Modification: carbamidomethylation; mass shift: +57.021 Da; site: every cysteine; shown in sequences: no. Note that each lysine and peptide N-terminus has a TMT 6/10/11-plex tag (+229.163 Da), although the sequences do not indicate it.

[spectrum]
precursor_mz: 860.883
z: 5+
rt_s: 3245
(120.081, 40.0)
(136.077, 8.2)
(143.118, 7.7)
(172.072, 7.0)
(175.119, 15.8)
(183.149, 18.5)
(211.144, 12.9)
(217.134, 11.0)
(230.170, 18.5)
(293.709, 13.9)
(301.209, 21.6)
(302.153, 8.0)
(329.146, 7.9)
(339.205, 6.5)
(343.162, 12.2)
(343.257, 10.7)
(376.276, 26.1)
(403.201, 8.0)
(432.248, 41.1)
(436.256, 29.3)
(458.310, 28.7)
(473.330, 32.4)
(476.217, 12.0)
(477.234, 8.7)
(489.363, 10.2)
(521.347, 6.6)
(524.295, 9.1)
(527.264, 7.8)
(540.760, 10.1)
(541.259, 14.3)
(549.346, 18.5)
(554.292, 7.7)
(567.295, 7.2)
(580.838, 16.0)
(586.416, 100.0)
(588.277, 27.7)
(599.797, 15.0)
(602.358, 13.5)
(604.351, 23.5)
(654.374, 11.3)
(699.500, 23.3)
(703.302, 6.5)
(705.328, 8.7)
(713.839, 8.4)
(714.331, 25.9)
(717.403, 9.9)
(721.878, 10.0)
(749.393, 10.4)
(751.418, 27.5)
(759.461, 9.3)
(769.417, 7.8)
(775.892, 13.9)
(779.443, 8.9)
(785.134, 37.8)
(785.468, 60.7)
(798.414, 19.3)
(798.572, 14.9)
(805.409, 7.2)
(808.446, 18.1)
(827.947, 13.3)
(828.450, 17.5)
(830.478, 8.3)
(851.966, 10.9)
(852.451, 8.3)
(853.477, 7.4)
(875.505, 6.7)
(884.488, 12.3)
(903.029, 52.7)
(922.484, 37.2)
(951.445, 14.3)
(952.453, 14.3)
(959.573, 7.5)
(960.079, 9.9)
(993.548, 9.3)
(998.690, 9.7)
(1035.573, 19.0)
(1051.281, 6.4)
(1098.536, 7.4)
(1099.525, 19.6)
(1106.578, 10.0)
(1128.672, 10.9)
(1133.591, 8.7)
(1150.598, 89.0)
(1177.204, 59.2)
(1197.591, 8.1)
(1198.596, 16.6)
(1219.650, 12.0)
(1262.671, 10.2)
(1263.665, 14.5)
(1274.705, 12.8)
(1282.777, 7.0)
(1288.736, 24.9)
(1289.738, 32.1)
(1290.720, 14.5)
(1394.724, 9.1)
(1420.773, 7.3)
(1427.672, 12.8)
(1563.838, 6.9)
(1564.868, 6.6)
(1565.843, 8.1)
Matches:
- LSSSFGNLDPFGTGQPLPPLQIPQQTSQHSIVLPLK [0.99]
Molecular formula: C191[13C]8H317N47[15N]2O56 | Backbone bonds with an ion: 18 of 35 | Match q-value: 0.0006 | Protein: Protein transport protein Sec31A (Sec31a, Q9Z2Q1) | Organism: Rattus norvegicus | Observed mass: 4299.379 Da
Explained peaks:
m/z 120.08: imm F
m/z 230.17: cleaved tag
m/z 293.71: y3^2+
m/z 302.15: int(PFG)
m/z 339.21: int(QPL)
m/z 343.16: int(NLD)
m/z 343.26: b1
m/z 376.28: y1
m/z 403.20: int(PFGT)
m/z 436.26: int(QPLP)
m/z 489.36: y2
m/z 549.35: int(PPLQI)
m/z 586.42: y3
m/z 588.28: int(PFGTGQ)
m/z 602.36: y14^3+
m/z 604.35: b4
m/z 699.50: y4
m/z 751.42: b5
m/z 785.13: y19^3+
m/z 785.47: y19^3+ isotope
m/z 798.57: y5
m/z 808.45: b6
m/z 903.03: y14^2+
m/z 922.48: b7
m/z 959.57: y15^2+
m/z 960.08: y15^2+ isotope
m/z 998.69: y7
m/z 1035.57: b8
m/z 1128.67: y18^2+
m/z 1150.60: b9
m/z 1177.20: y19^2+
m/z 1394.72: b11

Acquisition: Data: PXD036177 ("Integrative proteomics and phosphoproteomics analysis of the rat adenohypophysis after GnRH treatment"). The sample analysed here came from Rattus norvegicus. Sample conditions: material: adenohypophysis; multiplexed conditions: negative control and GnRH (gonadorelin) treated. The proteins underwent trypsin digestion. The measurements used Q Exactive HF as the mass spectrometer and HCD for fragmentation.